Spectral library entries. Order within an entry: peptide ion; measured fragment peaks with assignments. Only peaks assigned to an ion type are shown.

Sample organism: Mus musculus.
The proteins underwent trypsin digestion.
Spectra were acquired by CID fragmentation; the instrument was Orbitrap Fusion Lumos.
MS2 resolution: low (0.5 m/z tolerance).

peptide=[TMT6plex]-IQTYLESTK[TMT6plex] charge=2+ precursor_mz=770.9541
315.35 25 a1
343.30 43 b1
376.36 28 y1
443.39 6 a2
471.35 43 b2
477.27 19 y2
544.33 9 a3
546.35 3 y3-18
554.27 6 b3-18
564.31 91 y3
565.23 5 y3 M+1
572.30 31 b3
590.95 5 y8-18^2
675.36 7 y4-18
693.42 65 y4
707.40 12 a4
717.48 14 b4-18
735.43 55 b4
762.04 77 precursor-18^2
806.40 54 y5
807.38 3 y5 M+1
848.43 42 b5
849.61 3 b5 M+1
949.56 5 a6
969.55 55 y6
977.47 76 b6
978.52 9 b6 M+1
1046.57 3 b7-18
1052.53 4 y7-18
1064.56 19 b7
1070.66 63 y7
1147.62 13 b8-18
1165.60 9 b8
1180.56 9 y8-18
1181.72 25 y8-17
1198.76 100 y8
Confidence: 99%